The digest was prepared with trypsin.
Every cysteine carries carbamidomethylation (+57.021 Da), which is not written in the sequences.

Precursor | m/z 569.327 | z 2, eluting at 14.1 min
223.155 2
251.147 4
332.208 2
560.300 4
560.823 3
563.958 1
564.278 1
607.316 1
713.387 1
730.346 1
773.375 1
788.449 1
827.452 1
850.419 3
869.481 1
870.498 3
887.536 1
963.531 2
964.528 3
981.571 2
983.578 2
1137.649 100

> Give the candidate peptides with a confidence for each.
HLVQESLRR, almost certain, 99%

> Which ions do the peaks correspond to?
p at 1137.649, p-H2O 2+ at 560.300, b2 at 251.147, p-NH3 2+ at 560.823, y7-NH3 at 870.498, b8 at 963.531, b3-H2O at 332.208, a2 at 223.155, y8-NH3 at 983.578, b5 at 607.316, y7-H2O at 869.481, y6 at 788.449

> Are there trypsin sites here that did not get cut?
1: after R8.

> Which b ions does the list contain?
b2, b5 and b8.

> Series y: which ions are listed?
y6.